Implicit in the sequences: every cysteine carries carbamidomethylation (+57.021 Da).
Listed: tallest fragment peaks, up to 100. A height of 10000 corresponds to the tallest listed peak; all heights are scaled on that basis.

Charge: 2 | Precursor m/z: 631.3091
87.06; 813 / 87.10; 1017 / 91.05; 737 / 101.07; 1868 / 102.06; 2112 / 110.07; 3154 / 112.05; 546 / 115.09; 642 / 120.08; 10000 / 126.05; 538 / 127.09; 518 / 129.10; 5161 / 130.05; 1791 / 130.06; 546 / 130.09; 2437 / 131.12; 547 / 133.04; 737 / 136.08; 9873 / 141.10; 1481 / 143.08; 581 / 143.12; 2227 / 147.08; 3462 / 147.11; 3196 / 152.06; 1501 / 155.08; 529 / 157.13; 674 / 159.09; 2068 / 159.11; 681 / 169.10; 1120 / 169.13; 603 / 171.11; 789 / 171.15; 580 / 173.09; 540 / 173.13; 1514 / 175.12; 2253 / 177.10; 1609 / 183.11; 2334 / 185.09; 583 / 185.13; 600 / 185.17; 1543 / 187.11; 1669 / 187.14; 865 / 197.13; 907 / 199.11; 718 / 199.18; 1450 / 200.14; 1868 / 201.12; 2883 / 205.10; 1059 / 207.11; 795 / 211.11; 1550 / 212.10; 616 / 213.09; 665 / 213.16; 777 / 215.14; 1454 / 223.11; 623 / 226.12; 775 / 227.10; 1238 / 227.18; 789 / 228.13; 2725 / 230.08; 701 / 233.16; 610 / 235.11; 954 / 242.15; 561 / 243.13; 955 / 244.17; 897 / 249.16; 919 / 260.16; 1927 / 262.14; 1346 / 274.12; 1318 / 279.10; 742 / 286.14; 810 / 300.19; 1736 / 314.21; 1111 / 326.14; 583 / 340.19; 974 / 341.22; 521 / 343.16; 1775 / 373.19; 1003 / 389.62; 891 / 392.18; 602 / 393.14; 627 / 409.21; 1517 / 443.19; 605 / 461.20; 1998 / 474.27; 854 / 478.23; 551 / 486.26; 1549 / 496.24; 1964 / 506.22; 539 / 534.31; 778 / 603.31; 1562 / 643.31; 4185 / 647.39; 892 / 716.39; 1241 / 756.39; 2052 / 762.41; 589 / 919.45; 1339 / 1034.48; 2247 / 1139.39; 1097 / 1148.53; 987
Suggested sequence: LNDYIFSFDK (firm)
Modifications: none
Formula: C60H84N12O18
Intensity explained: 40%
Taxon: Mus musculus
Precursor neutral mass: 1260.604 Da
Explained peaks: 87.06 (immonium N); 120.08 (immonium F); 129.10 (y(1)-H2O); 130.09 (y(1)-NH3); 136.08 (immonium Y); 147.11 (y(1)); 200.14 (a(2)); 211.11 (b(2)-NH3); 228.13 (b(2)); 262.14 (y(2)); 326.14 (b(3)-NH3); 343.16 (b(3)); 392.18 (y(3)-NH3); 393.14 (int(NDY)); 409.21 (y(3)); 478.23 (y(4)-H2O); 496.24 (y(4)); 506.22 (b(4)); 643.31 (y(5)); 756.39 (y(6)); 919.45 (y(7)); 1034.48 (y(8)); 1148.53 (y(9))

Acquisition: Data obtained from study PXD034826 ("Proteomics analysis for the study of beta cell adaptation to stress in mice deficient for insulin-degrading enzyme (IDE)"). The sample analysed here came from Mus musculus. Recorded for this sample: strain: NOD; material: pancreatic islets. The enzyme used for digestion was trypsin. Spectrometer: timsTOF. Processing: isotope clusters collapsed and converted to charge 1; other peaks left as measured.